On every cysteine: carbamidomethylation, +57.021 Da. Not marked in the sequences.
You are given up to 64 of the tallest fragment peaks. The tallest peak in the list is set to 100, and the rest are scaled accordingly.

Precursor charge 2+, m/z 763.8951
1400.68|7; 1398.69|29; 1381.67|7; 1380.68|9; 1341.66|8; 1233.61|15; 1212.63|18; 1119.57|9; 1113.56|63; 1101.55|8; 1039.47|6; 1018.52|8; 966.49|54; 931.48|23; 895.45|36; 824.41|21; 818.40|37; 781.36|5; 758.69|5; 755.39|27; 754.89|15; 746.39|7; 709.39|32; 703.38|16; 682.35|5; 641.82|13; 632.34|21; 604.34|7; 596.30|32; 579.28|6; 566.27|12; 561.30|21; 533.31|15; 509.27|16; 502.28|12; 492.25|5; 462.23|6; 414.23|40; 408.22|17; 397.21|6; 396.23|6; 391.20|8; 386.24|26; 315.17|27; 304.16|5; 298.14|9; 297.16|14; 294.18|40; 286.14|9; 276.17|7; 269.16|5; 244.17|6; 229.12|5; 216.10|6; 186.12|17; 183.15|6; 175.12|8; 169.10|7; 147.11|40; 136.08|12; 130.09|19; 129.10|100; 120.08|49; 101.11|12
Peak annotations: y1 147.11 | y2 294.18 | y3 408.22 | y4 509.27 | y5 596.30 | y6 709.39 | y7 824.41 | y8 895.45 | y9 966.49 | y10 1113.56 | y11 1212.63 | y12 1341.66 | y13 1398.69 | b2 186.12 | b3 315.17 | b4 414.23 | b5 561.30 | b6 632.34 | b7 703.38 | b8 818.40 | b9 931.48 | b10 1018.52 | b11 1119.57 | b12 1233.61 | b13 1380.68 | y1-H2O 129.10 | y1-NH3 130.09 | y2-H2O 276.17 | y3-NH3 391.20 | y4-NH3 492.25 | y5-NH3 579.28 | y13-NH3 1381.67 | b2-NH3 169.10 | b3-H2O 297.16 | b3-NH3 298.14 | b4-H2O 396.23 | b4-NH3 397.21 | b11-H2O 1101.55 | a1 101.11 | a4 386.24 | a5 533.31 | a6 604.34 | parent-H2O^2 754.89 | parent-NH3^2 755.39 | internal TN 216.10 | internal EV 229.12 | internal GEV 286.14 | F immonium 120.08
Candidate peptides:
1. KGEVFAADISTNFK, probability 0.99
Monoisotopic mass: 1525.7777 Da | Cleavages seen: 13 of 13 | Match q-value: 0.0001 | Measured neutral mass: 1525.776 Da | Residues whose order the peaks leave open: none

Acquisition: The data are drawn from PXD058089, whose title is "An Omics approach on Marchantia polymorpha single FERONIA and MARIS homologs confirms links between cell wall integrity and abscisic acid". Origin (species): Marchantia polymorpha. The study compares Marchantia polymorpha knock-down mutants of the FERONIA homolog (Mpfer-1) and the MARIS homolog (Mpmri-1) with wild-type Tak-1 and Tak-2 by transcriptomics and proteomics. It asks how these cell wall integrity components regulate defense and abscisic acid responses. Experimental condition: run type: fraction series; material: thallus with rhizoids; pooled conditions: Tak-1, Tak-2, Mpfer-1, Mpmri-1; extract: strong cation exchange fractionation; fraction: SCX fraction 7. Enzyme used for proteolysis: trypsin. Instrument: Q Exactive Plus; fragmentation: HCD.